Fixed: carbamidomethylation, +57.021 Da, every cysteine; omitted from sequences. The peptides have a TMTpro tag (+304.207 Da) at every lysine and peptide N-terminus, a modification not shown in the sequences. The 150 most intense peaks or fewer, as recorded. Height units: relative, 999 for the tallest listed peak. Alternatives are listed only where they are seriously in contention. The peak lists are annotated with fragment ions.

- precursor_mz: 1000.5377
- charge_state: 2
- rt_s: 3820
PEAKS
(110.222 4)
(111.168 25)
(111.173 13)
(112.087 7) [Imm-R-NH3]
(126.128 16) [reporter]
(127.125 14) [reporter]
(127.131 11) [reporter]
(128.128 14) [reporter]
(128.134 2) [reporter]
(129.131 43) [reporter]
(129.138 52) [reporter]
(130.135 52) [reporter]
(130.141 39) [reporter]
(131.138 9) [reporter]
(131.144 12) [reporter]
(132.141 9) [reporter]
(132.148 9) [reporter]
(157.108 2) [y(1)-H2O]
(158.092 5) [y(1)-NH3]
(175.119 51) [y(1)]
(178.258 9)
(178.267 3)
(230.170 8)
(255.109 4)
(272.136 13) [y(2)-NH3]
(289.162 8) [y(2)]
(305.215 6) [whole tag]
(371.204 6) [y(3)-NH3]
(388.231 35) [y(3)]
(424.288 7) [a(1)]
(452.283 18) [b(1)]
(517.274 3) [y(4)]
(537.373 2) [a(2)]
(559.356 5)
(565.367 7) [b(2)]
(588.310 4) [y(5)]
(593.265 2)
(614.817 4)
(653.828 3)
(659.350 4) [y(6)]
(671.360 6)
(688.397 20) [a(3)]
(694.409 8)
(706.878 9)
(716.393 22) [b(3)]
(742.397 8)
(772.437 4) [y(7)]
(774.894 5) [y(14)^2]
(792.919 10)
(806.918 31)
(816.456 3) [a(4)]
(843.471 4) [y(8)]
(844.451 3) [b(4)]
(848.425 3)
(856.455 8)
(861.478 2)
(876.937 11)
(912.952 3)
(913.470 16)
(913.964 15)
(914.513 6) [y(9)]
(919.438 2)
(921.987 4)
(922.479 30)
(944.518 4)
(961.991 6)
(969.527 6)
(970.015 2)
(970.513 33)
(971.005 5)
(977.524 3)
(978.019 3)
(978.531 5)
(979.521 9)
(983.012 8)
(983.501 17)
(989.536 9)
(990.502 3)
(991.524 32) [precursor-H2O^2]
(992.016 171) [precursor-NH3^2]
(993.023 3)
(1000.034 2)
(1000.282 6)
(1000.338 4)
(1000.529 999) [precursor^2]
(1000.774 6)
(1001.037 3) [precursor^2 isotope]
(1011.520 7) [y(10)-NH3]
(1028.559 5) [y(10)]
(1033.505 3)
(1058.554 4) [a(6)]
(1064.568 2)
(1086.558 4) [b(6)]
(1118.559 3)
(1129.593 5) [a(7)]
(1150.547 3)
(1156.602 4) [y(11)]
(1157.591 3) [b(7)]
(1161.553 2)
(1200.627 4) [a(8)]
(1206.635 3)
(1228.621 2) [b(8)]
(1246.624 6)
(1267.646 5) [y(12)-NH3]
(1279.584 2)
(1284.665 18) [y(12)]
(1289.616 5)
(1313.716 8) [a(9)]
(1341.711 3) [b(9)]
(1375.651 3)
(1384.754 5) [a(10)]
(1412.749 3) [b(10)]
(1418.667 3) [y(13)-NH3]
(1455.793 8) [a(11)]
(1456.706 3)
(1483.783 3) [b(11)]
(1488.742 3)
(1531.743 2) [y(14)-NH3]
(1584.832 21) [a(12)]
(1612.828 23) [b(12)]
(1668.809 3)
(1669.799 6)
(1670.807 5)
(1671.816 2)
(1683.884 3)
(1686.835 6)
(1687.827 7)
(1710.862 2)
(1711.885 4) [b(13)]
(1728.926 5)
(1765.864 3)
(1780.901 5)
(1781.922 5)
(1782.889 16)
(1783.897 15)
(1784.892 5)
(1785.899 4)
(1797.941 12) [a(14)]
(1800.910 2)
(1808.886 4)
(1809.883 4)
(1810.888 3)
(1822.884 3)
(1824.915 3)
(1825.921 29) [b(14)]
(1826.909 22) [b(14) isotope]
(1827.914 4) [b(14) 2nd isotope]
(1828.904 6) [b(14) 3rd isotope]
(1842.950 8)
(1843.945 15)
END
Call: FLEQQNAALAAEVNR, carrying a sodium ion in place of a proton (+21.982 Da) at an undetermined site
ID confidence: 0.90
Protein match: Desmin (Des, P31001)
Organism: Mus musculus
Measured neutral mass: 1999.061 Da

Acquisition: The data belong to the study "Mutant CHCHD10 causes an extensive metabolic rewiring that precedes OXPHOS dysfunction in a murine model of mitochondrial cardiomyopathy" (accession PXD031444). The specimen is from Mus musculus. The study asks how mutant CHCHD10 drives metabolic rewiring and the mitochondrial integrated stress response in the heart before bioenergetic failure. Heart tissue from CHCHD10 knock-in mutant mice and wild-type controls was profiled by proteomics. The enzyme used for digestion was trypsin. Mass spectrometer Orbitrap Fusion Lumos, fragmentation HCD.